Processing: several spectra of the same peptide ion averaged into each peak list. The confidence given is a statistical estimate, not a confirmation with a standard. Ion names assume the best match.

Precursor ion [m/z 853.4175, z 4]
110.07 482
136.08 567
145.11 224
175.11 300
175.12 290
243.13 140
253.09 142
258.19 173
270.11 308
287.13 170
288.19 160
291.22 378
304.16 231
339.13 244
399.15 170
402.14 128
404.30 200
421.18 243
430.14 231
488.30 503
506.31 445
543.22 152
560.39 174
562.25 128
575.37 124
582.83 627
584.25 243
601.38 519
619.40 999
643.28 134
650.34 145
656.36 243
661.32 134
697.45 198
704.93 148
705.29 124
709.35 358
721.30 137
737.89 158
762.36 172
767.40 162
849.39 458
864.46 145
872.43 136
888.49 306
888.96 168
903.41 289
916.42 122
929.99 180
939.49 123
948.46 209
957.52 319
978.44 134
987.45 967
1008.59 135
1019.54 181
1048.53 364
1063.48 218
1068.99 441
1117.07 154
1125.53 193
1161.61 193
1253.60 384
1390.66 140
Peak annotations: immonium H = 110.07, immonium Y = 136.08, tag ion = 145.11, y1 = 175.12, int(HD) = 253.09, b1 = 258.19, int(PGD) = 270.11, y2-NH3 = 287.13, y2 = 304.16, int(PAHD) = 421.18, int(PGDC[Carbamidomethyl]) = 430.14, b3-H2O = 488.30, b3 = 506.31, int(PGDC[Carbamidomethyl]L) = 543.22, y4 = 562.25, int(PAHDY) = 584.25, b4-H2O = 601.38, b4 = 619.40, y5 = 661.32, int(PAHDYH) = 721.30, y6 = 762.36, y7 = 849.39, b7 = 888.49, y15++ = 903.41, y8 = 948.46, y17-H2O++ = 978.44, y17++ = 987.45, b8 = 1048.53, y18++ = 1068.99, y19++ = 1125.53, b9 = 1161.61, y11 = 1253.60, y12 = 1390.66
Candidates, best first:
  [iTRAQ4plex]-IFTLPGDC[Carbamidomethyl]LIYPAHDYHGFTVSTVEEER [very high]
PTMs: an iTRAQ 4-plex tag on the N-terminus and carbamidomethylation on C8
Molecular formula: C152[13C]3H228N37[15N]O47S
Calculated mass: 3409.6411 Da
Share of listed intensity explained: 63%
Bond coverage: 18 of 27
Order not shown by the fragments: F2-T3, P5-D7, P12-A13, H14-Y16, G18-T20

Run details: The sample was obtained from Plasmodium falciparum. MS2 fragmentation method: HCD.